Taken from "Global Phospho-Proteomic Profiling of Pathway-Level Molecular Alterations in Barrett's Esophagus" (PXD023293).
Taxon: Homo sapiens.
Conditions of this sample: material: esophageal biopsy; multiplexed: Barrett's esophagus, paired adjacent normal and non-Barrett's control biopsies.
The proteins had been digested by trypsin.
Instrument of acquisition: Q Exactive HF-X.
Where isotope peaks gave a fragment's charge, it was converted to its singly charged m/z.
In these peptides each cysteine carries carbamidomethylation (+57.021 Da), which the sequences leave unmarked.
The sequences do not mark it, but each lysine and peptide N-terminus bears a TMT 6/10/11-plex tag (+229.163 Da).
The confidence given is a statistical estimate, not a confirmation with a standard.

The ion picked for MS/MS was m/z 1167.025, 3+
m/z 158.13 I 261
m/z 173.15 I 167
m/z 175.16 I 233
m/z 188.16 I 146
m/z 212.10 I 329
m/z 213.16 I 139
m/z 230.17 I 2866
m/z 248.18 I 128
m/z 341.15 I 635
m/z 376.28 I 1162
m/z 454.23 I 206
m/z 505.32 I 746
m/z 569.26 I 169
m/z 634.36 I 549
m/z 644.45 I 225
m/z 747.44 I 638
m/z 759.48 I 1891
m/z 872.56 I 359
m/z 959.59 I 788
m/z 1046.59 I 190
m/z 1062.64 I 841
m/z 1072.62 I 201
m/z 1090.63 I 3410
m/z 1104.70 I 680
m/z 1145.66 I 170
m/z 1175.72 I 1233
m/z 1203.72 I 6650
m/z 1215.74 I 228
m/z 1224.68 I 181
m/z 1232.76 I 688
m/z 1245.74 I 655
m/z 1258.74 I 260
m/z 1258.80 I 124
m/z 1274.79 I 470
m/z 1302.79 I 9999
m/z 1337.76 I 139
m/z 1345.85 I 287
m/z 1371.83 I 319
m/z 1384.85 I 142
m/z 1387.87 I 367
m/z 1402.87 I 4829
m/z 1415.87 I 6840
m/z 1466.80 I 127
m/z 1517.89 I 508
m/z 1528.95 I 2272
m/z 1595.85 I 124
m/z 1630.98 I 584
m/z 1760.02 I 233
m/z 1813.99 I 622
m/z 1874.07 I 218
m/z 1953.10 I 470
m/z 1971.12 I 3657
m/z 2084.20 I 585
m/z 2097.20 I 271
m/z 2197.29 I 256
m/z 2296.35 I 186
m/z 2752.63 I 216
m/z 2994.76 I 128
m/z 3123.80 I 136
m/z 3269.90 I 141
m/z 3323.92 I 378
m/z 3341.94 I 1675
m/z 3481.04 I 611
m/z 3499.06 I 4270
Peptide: GKDLSMIVLLPNEIDGLQKLEEK, 0.99
Modified residues: only the fixed ones; Calculated monoisotopic mass: 3498.0554 Da; Intensity explained: 90%; Bonds covered: 21 of 22; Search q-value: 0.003; Observed mass: 3498.053 Da; Order not fixed by the main ion series: G1-K2
Peaks accounted for: 212.10 = internal PN; 213.16 = internal IV; 230.17 = tag ion; 341.15 = internal PNE; 376.28 = y1; 454.23 = internal LPNE; 505.32 = y2; 569.26 = internal PNEID; 634.36 = y3; 644.45 = b2; 747.44 = y4; 759.48 = b3; 872.56 = b4; 959.59 = b5; 1062.64 = a6; 1072.62 = b6-H2O; 1090.63 = b6; 1104.70 = y5; 1175.72 = a7; 1203.72 = b7; 1215.74 = y6-NH3; 1232.76 = y6; 1274.79 = a8; 1302.79 = b8; 1345.85 = y7; 1384.85 = y8-H2O; 1387.87 = a9; 1402.87 = y8; 1415.87 = b9; 1517.89 = y9; 1528.95 = b10; 1630.98 = y10; 1760.02 = y11; 1874.07 = y12; 1953.10 = y13-H2O; 1971.12 = y13; 2084.20 = y14; 2097.20 = b15; 2197.29 = y15; 2296.35 = y16; 2752.63 = b19; 2994.76 = b21; 3123.80 = b22; 3499.06 = p